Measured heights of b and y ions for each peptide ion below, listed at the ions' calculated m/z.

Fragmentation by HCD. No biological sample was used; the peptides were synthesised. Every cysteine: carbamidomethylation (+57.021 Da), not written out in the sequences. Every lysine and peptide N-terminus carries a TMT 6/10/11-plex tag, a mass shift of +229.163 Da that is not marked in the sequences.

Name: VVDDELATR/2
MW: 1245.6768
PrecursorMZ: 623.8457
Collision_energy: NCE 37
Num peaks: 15
175.119 66 y1
276.167 8 y2
329.239 55 b1
347.204 9 y3
428.307 18 b2
460.288 42 y4
543.334 47 b3
589.330 92 y5
658.361 81 b4
704.357 63 y6
787.404 100 b5
819.384 19 y7
900.488 43 b6
918.453 57 y8
971.525 30 b7

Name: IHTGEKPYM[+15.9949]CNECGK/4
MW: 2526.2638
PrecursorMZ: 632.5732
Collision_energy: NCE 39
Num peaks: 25
240.660 8 b2(2+)
291.184 7 b3(2+)
297.168 5 y3(2+)
319.695 7 b4(2+)
343.254 24 b1
375.566 31 b6(3+)
376.276 20 y1
384.216 13 b5(2+)
407.917 10 b7(3+)
433.297 84 y2
462.271 13 b8(3+)
480.313 19 b2
511.283 7 b9(3+)
562.845 100 b6(2+)
564.627 1 b10(3+)
581.361 2 b3
593.328 48 y3
602.641 2 b11(3+)
638.382 2 b4
692.903 17 b8(2+)
722.370 12 y4
766.421 5 b9(2+)
767.425 8 b5
836.413 4 y5
996.444 2 y6

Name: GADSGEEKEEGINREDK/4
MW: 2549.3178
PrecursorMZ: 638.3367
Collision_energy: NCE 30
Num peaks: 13
376.276 20 y1
473.256 40 b3
530.801 60 y7(2+)
559.318 20 y10(3+)
595.322 20 y8(2+)
602.332 40 y11(3+)
620.345 20 y3
681.351 40 b9(2+)
693.364 100 y14(3+)
725.690 40 b16(3+)
731.706 40 y15(3+)
745.872 40 b10(2+)
774.383 60 b11(2+)

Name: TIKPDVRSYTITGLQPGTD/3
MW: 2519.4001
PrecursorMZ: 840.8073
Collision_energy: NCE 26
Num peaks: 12
235.092 8 y2
292.114 3 y3
389.167 100 y4
507.323 11 b5(2+)
517.225 3 y5
801.560 1 b3
867.022 2 b11(2+)
917.546 2 b12(2+)
946.056 4 b13(2+)
1002.598 10 b14(2+)
1013.640 4 b5
1066.628 41 b15(2+)

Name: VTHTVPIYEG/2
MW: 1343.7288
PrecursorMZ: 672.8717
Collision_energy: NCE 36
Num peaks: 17
205.082 9 y2
329.239 21 b1
368.145 40 y3
384.234 68 b5(2+)
430.286 27 b2
432.761 37 b6(2+)
481.229 2 y4
489.303 19 b7(2+)
567.345 43 b3
570.834 2 b8(2+)
578.282 31 y5
635.356 2 b9(2+)
668.393 100 b4
677.350 1 y6
767.461 92 b5
864.514 3 b6
977.598 6 b7

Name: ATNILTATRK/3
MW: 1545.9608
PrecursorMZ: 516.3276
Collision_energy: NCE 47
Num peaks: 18
301.207 21 b1
352.734 3 y4(2+)
376.276 92 y1
402.255 24 b2
403.258 7 y5(2+)
459.800 3 y6(2+)
516.298 100 b3
573.364 6 y8(2+)
586.353 7 b9(2+)
623.888 6 y9(2+)
629.382 44 b4
704.462 5 y4
742.466 9 b5
805.509 10 y5
843.514 6 b6
918.593 7 y6
1015.599 4 b8
1145.720 3 y8

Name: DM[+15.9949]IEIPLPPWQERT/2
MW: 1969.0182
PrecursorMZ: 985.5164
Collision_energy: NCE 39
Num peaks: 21
276.167 25 y2
345.197 100 b1
405.209 7 y3
457.230 5 y7(2+)
492.233 24 b2
533.268 7 y4
605.317 10 b3
719.347 7 y5
734.359 42 b4
813.421 3 y13(2+)
816.400 15 y6
847.443 22 b5
913.453 63 y7
925.987 3 b13(2+)
944.496 8 b6
1026.537 5 y8
1057.580 10 b7
1123.589 93 y9
1236.674 27 y10
1365.716 14 y11
1478.800 8 y12

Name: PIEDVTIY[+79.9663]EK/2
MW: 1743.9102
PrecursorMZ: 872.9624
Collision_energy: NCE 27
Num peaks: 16
376.276 76 y1
440.307 35 b2
505.318 16 y2
569.350 41 b3
684.377 100 b4
748.348 29 y3
783.445 51 b5
861.432 14 y4
884.493 18 b6
962.480 43 y5
997.577 12 b7
1061.548 43 y6
1176.575 17 y7
1305.618 6 y8
1369.649 13 b9
1418.702 4 y9

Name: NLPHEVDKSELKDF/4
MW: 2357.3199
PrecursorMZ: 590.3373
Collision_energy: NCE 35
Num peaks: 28
166.086 2 y1
344.213 20 b1
346.208 61 b4(2+)
410.729 48 b5(2+)
457.297 100 b2
460.264 6 b6(2+)
464.606 8 b8(3+)
493.617 3 b9(3+)
517.777 9 b7(2+)
536.631 8 b10(3+)
554.350 15 b3
574.326 5 b11(3+)
602.333 4 y11(3+)
634.684 4 y12(3+)
638.371 10 y3
662.897 24 y7(2+)
691.409 6 b4
696.406 3 b8(2+)
720.411 23 y8(2+)
751.455 8 y4
769.945 46 y9(2+)
804.443 1 b10(2+)
820.451 4 b5
834.466 40 y10(2+)
880.498 2 y5
902.996 9 y11(2+)
951.522 2 y12(2+)
967.530 4 y6

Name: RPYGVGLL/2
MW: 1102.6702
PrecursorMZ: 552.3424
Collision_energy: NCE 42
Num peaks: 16
132.102 37 y1
245.186 18 y2
302.207 2 y3
352.208 38 b4(2+)
386.271 32 b1
401.742 22 b5(2+)
430.253 100 b6(2+)
458.297 1 y5
483.324 2 b2
486.795 20 b7(2+)
646.387 4 b3
703.409 22 b4
718.413 8 y7
802.477 11 b5
859.499 51 b6
972.583 3 b7

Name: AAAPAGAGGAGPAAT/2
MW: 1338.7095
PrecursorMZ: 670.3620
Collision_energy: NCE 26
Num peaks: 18
191.103 5 y2
301.207 2 b1
359.193 69 y4
372.244 7 b2
416.214 48 y5
443.282 45 b3
487.251 7 y6
544.273 7 y7
601.294 7 y8
611.371 14 b5
668.393 12 b6
739.430 31 b7
796.451 17 b8
853.473 21 b9
897.442 5 y12
924.510 86 b10
981.531 100 b11
1149.621 7 b13